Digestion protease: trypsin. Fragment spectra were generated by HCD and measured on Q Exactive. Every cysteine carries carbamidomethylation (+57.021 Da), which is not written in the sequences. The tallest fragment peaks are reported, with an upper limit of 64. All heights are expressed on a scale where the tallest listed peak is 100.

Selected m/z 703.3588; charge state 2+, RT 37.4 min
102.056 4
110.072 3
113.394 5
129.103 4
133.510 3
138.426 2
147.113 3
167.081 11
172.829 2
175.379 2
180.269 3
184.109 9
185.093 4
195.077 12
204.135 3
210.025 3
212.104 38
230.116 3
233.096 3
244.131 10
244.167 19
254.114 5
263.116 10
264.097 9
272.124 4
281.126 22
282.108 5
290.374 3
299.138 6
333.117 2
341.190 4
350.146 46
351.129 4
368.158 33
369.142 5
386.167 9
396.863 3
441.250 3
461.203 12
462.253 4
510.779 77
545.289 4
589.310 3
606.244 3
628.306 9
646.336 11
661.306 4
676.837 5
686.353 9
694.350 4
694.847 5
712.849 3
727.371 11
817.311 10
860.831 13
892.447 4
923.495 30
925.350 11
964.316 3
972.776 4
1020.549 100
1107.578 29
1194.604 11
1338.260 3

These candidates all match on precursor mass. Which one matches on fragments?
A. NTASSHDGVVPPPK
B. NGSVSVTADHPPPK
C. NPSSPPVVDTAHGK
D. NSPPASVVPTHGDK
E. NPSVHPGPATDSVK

Best fit: C
Matched b and y ions by option: 4 for A, 3 for B, 15 for C, 4 for D and 6 for E.

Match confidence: 0.99
Marked peaks:
147.113 → y1
204.135 → y2
341.190 → y3
628.306 → y6
727.371 → y7
923.495 → y9
462.253 → y9²⁺
1020.549 → y10
510.779 → y10²⁺
1107.578 → y11
1194.604 → y12
646.336 → y13²⁺
212.104 → b2
299.138 → b3
386.167 → b4
129.103 → y1-H2O
545.289 → y11-H2O²⁺
195.077 → b2-NH3
281.126 → b3-H2O
282.108 → b3-NH3
368.158 → b4-H2O
369.142 → b4-NH3
184.109 → a2
694.350 → p-H2O²⁺
694.847 → p-NH3²⁺
167.081 → internal PS-H2O
185.093 → internal PS
254.114 → internal PSS-H2O
272.124 → internal PSS
110.072 → immonium H